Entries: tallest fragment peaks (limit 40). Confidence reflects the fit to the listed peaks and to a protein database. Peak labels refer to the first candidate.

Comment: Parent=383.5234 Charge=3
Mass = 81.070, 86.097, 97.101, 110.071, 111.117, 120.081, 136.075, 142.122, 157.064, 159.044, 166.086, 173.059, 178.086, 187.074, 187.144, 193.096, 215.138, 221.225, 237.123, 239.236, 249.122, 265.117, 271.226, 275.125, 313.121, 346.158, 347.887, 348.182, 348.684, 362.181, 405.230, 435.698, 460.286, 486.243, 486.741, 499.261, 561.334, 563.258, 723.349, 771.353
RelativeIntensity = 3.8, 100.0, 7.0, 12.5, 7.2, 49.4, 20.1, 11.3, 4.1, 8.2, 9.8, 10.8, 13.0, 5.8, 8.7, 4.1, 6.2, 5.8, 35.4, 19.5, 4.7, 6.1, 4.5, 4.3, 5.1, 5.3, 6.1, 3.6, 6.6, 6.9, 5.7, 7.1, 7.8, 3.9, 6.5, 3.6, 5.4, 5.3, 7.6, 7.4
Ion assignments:
  166.086 y(1) +F
  313.121 y(2) +M(ox)
  563.258 y(4) +HI
  771.353 y(6) +AH
  215.138 b(2) +LT
  723.349 b(6)
  362.181 b(6) 2+
  249.122 y(2)-CH4SO
  499.261 y(4)-CH4SO
  187.144 a(2)
  237.123 int. TY-CO
  265.117 int. TY
  275.125 int. HH
  346.158 int. AHH
  86.097 imm. L/I
  110.071 imm. H
  120.081 imm. F
  136.075 imm. Y
First choice: LTYAHHIM(ox)F
How sure: 75%
Other possibilities: something else (prob. 25%)

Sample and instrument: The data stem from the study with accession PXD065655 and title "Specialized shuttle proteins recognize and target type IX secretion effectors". Source species: Flavobacterium johnsoniae. Sample details: strain: CJ1827 (streptomycin-resistant derivative of ATCC 17061); material: cell lysate; medium: Casitone Yeast Extract (CYE); extract: anti-GFP co-immunoprecipitation after DSSO cross-linking. Protein digestion was performed with trypsin. The spectra were recorded on Q Exactive Plus. Charge deconvolution was applied to those fragments whose charge was readable.